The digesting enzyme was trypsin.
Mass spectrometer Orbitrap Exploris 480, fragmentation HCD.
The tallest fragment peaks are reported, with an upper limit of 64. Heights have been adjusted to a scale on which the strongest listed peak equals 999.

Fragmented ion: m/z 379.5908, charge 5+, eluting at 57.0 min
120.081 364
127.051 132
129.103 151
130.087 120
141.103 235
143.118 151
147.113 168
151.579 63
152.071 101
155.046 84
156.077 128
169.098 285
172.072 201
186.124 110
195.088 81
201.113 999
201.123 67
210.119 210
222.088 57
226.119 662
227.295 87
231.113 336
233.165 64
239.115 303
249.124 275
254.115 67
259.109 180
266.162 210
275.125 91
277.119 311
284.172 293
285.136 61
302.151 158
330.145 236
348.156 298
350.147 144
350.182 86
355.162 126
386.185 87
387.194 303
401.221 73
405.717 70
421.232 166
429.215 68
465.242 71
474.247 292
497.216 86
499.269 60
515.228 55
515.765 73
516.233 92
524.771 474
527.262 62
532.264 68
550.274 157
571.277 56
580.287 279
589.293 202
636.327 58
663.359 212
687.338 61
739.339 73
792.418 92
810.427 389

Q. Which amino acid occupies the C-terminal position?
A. It is lysine (K).

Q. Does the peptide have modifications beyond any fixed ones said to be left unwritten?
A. No modifications to list.

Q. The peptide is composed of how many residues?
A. It has 16 residues.

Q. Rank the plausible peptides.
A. EFAVGNVETHFIEHHK
Match probability: 99%

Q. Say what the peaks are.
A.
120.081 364 imm(F)
127.051 132 n/a
129.103 151 y1-H2O
130.087 120 y1-NH3
141.103 235 n/a
143.118 151 n/a
147.113 168 y1
151.579 63 n/a
152.071 101 n/a
155.046 84 n/a
156.077 128 n/a
169.098 285 n/a
172.072 201 int GN
186.124 110 n/a
195.088 81 n/a
201.113 999 n/a
201.123 67 n/a
210.119 210 n/a
222.088 57 n/a
226.119 662 n/a
227.295 87 n/a
231.113 336 n/a
233.165 64 n/a
239.115 303 int TH
249.124 275 a2
254.115 67 n/a
259.109 180 b2-H2O
266.162 210 y2-H2O
275.125 91 int HH
277.119 311 b2
284.172 293 y2
285.136 61 int HF
302.151 158 n/a
330.145 236 b3-H2O
348.156 298 b3
350.147 144 n/a
350.182 86 y8^3
355.162 126 n/a
386.185 87 int THF
387.194 303 n/a
401.221 73 n/a
405.717 70 y6^2
421.232 166 y3
429.215 68 b4-H2O
465.242 71 y7-H2O^2
474.247 292 y7^2
497.216 86 n/a
499.269 60 int THFI
515.228 55 int ETHF
515.765 73 y8-H2O^2
516.233 92 n/a
524.771 474 y8^2
527.262 62 int HFIE
532.264 68 y4-H2O
550.274 157 y4
571.277 56 n/a
580.287 279 y9-H2O^2
589.293 202 y9^2
636.327 58 n/a
663.359 212 y5
687.338 61 y11-NH3^2
739.339 73 n/a
792.418 92 y6-H2O
810.427 389 y6

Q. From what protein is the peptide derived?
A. Methylcrotonoyl-CoA carboxylase subunit alpha, mitochondrial (MCCA, Q42523), residues 468 to 483; the same sequence is also encoded elsewhere (other genes: 2).

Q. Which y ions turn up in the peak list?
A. y1, y2, y3, y4, y5, y6, y7, y8 and y9.